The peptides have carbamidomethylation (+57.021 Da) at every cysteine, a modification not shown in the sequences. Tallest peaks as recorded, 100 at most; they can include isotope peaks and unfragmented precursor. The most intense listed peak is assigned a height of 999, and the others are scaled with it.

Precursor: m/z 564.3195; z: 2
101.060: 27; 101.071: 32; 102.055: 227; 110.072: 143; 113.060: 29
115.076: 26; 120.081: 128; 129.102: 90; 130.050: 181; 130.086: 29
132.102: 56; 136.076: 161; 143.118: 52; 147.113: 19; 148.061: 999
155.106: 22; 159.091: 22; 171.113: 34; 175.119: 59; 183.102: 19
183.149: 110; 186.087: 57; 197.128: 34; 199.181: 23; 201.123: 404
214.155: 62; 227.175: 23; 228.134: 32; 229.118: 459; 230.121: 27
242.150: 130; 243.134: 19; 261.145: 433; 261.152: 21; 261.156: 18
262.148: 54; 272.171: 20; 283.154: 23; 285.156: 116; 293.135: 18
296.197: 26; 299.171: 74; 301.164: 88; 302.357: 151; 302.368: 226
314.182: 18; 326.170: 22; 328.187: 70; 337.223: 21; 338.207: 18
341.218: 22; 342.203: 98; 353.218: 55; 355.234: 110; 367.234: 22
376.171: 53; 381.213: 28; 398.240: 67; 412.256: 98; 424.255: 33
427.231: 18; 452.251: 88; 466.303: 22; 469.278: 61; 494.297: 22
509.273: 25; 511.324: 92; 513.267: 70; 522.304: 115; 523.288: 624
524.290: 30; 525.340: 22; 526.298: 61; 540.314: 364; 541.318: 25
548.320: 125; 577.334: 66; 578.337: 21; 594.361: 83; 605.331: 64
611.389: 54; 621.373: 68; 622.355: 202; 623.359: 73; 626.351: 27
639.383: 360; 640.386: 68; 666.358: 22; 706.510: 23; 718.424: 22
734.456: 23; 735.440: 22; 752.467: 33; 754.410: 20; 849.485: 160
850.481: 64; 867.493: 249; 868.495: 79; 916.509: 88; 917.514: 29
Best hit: QLLNAVLDIE (confidence 0.99)
Precursor error: +0.9 ppm
Explained intensity: 72%
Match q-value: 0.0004
Neutral mass: 1126.624 Da
Order not fixed by the main ion series: Q1-L2
Peak identities: 148.061 y1, 523.288 b5-NH3, 229.118 int. LD, 261.145 y2, 201.123 int. LD-CO, 540.314 b5, 639.383 b6, 867.493 b8, 102.055 immonium E, 622.355 b6-NH3, 130.050 y1-H2O, 849.485 b8-H2O, 242.150 b2, 285.156 int. NAV, 522.304 b5-H2O, 355.234 b3, 412.256 int. LLNA, 342.203 int. LDI, 452.251 b4-NH3, 868.495 b8 M+1, 299.171 int. LNA, 623.359 b6-NH3 M+1, 328.187 int. VLD, 621.373 b6-H2O, 640.386 b6 M+1, 398.240 int. LNAV, 850.481 b8-H2O M+1, 214.155 a2, 469.278 b4, 186.087 int. NA, 262.148 y2 M+1, 611.389 a6, 376.171 y3, 143.118 int. AV-CO, 171.113 int. AV, 752.467 b7, 228.134 int. LN, 101.071 a1, 524.290 b5-NH3 M+1, 230.121 int. LD M+1, 541.318 b5 M+1, 199.181 int. LL-CO, 227.175 int. LL, 734.456 b7-H2O, 341.218 int. LLN, 735.440 b7-NH3, 337.223 b3-H2O, 243.134 y2-H2O, 338.207 b3-NH3

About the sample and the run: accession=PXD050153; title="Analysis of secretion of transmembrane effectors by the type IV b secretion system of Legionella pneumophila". The sample is from Legionella pneumophila. The digesting enzyme was trypsin. Acquired on Q Exactive with HCD.